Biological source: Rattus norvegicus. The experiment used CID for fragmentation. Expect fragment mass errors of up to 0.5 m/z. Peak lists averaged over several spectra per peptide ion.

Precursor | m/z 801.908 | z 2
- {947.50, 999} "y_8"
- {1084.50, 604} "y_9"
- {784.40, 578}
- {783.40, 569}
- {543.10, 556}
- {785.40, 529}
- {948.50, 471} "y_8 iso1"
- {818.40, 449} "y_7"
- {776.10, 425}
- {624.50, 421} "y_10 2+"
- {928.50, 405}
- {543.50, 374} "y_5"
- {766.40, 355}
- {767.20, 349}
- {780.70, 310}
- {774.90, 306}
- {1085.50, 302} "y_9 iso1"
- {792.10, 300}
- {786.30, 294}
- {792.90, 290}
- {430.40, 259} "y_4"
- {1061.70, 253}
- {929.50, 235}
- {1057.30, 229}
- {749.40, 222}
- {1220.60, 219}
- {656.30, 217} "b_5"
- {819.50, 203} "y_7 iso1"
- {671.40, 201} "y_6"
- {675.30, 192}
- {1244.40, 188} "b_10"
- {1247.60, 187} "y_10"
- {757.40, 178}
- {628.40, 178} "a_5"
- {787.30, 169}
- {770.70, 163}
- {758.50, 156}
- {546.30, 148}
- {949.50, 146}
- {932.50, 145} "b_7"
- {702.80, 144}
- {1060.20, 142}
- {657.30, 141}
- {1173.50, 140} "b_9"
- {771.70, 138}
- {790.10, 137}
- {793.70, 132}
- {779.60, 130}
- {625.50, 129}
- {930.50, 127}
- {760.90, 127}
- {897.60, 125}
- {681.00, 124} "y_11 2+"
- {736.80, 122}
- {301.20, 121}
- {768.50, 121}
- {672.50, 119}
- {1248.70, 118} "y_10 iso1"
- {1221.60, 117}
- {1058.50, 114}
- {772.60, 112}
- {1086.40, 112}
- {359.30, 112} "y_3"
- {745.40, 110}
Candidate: C(pyrocam)VIYHEFQLALAR (confidence 0.99)
PTMs: cyclised carbamidomethylation on C1 | Calculated monoisotopic mass: 1601.8024 Da | Matched intensity: 36% | Residues whose order the peaks leave open: C1-V2, L11-R13